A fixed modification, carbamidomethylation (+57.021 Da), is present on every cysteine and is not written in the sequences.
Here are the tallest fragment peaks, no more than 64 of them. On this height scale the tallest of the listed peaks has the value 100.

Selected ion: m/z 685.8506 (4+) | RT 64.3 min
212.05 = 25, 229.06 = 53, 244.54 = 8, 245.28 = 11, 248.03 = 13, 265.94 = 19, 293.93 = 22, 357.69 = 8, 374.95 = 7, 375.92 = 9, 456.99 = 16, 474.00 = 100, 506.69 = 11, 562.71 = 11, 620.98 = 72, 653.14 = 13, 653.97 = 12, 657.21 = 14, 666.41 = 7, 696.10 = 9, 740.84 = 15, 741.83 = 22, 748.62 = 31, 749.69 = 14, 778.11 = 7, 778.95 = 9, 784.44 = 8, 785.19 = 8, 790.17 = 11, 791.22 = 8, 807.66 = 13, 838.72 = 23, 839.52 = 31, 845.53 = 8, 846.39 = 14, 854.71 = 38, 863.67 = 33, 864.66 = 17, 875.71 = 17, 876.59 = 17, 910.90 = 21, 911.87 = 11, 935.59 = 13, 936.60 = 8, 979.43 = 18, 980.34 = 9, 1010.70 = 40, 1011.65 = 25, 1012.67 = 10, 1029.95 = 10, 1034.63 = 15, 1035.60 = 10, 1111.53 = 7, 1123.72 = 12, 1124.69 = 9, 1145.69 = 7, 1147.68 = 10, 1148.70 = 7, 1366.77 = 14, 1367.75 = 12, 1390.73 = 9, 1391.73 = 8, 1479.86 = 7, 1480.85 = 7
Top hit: VQYEYTHIQVINELFDKFPSNR 99%
Elemental formula: C126H186N32O37 | Monoisotopic mass: 2739.3657 Da | Share of listed intensity explained: 36% | Cleavages seen: 13 of 21 | Protein: Uncharacterized protein (Tb06.28P18.1040, Q585M2) | Measured neutral mass: 2739.373 Da | Order not fixed by the main ion series: V1-Q2, Y3-E4, N12-E13, K17-R22
Peak annotations: 374.95 (y6++), 562.71 (y9++), 666.41 (b5-NH3), 740.84 (y12++), 748.62 (y6), 749.69 (y6 M+1), 784.44 (b6), 790.17 (y13++), 838.72 (y20+++), 863.67 (y7), 864.66 (y7 M+1), 910.90 (y15++), 979.43 (y16++), 1010.70 (y8), 1011.65 (y8 M+1), 1029.95 (y17++), 1034.63 (b8), 1035.60 (b8 M+1), 1111.53 (y18++), 1123.72 (y9), 1124.69 (y9 M+1), 1145.69 (b9-NH3), 1366.77 (y11), 1367.75 (y11 M+1), 1479.86 (y12), 1480.85 (y12 M+1)

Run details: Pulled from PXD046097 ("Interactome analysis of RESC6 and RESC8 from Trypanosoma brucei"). The sample was prepared from Trypanosoma brucei. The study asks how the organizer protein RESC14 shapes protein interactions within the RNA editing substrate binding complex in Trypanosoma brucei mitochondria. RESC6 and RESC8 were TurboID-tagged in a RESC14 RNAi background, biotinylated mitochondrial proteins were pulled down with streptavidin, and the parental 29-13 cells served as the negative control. Conditions of this sample: strain: procyclic form 29-13; material: mitochondrial extract; extract: streptavidin pulldown of biotinylated proteins; genotype: RESC6-TurboID, RESC14 RNAi. enzyme=trypsin. Instrument and fragmentation method: Orbitrap Fusion Lumos, HCD. Expect fragment mass errors of up to 0.5 m/z.